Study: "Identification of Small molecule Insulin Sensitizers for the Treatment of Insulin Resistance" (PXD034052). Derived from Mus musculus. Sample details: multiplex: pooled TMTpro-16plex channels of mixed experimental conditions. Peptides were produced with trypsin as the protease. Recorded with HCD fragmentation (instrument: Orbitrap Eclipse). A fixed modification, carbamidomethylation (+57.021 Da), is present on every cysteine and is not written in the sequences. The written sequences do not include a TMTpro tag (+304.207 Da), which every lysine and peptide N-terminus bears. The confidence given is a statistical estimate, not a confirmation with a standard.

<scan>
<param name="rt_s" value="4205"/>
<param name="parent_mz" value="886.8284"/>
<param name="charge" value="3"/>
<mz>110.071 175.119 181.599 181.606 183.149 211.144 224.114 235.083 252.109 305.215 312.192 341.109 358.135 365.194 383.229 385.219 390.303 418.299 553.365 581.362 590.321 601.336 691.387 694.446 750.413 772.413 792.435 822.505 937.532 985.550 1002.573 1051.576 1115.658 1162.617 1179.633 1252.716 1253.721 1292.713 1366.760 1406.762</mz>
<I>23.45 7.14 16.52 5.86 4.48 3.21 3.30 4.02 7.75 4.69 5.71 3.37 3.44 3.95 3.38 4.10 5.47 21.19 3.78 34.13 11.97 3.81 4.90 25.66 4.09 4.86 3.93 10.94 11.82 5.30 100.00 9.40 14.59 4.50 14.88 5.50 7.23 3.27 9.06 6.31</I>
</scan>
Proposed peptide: LYLQDNQINHIPLTAFANLR
Confidence: 99%
Modifications: only the fixed ones
Calculated monoisotopic mass: 2657.4614 Da
Share of listed intensity explained: 89%
Bonds covered: 14 of 19
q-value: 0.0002
Explained peaks: Imm-H at 110.071 | y1 at 175.119 | internal IP-CO at 183.149 | internal IP at 211.144 | internal NH-CO at 224.114 | internal NH at 252.109 | intact tag at 305.215 | internal PLT at 312.192 | internal QDN at 358.135 | internal INH at 365.194 | internal PLTA at 383.229 | y3-NH3 at 385.219 | a1 at 390.303 | b1 at 418.299 | a2 at 553.365 | b2 at 581.362 | internal PLTAFA at 601.336 | y6 at 691.387 | b3 at 694.446 | b10++ at 772.413 | y7 at 792.435 | b4 at 822.505 | b5 at 937.532 | y9-NH3 at 985.550 | y9 at 1002.573 | b6 at 1051.576 | y10 at 1115.658 | b7-NH3 at 1162.617 | b7 at 1179.633 | y11 at 1252.716 | y11 iso1 at 1253.721 | b8 at 1292.713 | y12 at 1366.760 | b9 at 1406.762